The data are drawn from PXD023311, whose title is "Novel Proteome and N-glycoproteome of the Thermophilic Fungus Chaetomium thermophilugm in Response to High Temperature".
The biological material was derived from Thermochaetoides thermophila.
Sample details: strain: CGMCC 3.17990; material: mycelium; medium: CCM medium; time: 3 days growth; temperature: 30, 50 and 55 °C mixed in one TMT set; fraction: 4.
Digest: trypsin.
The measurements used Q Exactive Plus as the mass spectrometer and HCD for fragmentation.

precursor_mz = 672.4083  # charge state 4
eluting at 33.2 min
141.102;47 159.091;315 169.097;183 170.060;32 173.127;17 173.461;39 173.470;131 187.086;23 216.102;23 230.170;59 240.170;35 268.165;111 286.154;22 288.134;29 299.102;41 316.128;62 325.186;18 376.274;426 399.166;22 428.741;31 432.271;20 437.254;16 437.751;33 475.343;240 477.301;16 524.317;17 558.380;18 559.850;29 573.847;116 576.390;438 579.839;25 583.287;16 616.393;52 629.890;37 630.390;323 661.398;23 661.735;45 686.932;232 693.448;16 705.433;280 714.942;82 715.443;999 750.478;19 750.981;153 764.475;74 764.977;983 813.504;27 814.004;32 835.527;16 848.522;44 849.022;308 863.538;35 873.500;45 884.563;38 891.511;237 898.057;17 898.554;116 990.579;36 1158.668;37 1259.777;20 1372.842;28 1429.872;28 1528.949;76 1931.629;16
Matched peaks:
- int(PA-CO), 141.102
- Imm-W, 159.091
- int(PA), 169.097
- cleaved tag, 230.170
- int(VPA), 268.165
- int(VW), 286.154
- int(WE-CO), 288.134
- int(WE), 316.128
- int(GVPA), 325.186
- y1, 376.274
- b3++, 432.271
- y5-H2O++, 437.254
- y2, 475.343
- b5++, 524.317
- y3-H2O, 558.380
- b6++, 573.847
- y3, 576.390
- y8++, 579.839
- int(PAVWE), 583.287
- b7++, 630.390
- b8++, 686.932
- y4, 705.433
- b9++, 715.443
- b10++, 764.977
- b11++, 813.504
- b11++ isotope, 814.004
- b12++, 849.022
- b3, 863.538
- y5-H2O, 873.500
- y5, 891.511
- b13++, 898.554
- y6, 990.579
- y8, 1158.668
- b7, 1259.777
- b9, 1429.872
- b10, 1528.949
Putative IDs:
1. (tmt)-EFK(tmt)PSVLIGVPAVWETVK(tmt) - confident
Formula: C120[13C]12H211N24[15N]3O31
Calculated monoisotopic mass: 2685.6078 Da
Protein match: AMP-dependent synthetase/ligase domain-containing protein (CTHT_0030170, G0S3P9)
Protein's organism: Chaetomium thermophilum
Precursor neutral mass: 2685.604 Da
Order not shown by the fragments: E1-K3, P4-S5